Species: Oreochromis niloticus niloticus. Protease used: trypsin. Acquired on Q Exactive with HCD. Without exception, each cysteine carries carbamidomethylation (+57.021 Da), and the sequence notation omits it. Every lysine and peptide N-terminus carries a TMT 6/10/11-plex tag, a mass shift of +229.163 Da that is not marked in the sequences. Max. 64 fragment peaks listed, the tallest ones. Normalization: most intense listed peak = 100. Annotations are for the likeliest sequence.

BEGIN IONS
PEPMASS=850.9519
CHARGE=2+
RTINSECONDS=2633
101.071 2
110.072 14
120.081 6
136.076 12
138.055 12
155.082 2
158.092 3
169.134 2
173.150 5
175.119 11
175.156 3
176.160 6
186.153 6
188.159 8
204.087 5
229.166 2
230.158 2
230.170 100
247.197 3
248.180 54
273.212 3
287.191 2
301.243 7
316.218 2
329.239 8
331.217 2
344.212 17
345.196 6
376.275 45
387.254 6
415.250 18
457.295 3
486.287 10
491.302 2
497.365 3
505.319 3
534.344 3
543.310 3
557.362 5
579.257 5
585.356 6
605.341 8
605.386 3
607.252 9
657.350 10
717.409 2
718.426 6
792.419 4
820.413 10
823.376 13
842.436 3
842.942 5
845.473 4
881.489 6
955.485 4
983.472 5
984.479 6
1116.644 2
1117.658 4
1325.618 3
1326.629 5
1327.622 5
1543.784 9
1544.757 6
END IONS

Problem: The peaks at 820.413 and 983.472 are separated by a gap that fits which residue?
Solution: The spacing comes out at 163.059. That corresponds to tyrosine (Y), residue mass 163.063.

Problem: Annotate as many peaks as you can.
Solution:
* 136.076 = imm Y
* 230.170 = cleaved tag
* 316.218 = a1
* 344.212 = b1
* 376.275 = y1
* 387.254 = a2
* 415.250 = b2
* 486.287 = b3
* 491.302 = y2
* 543.310 = b4
* 605.341 = y3
* 657.350 = b5
* 718.426 = y4
* 792.419 = a6
* 820.413 = b6
* 842.436 = precursor-17^2+
* 842.942 = precursor-17^2+ isotope
* 881.489 = y5
* 955.485 = a7
* 983.472 = b7
* 984.479 = b7 isotope
* 1325.618 = b10

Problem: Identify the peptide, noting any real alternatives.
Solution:
  NAAGNYYINDK 0.99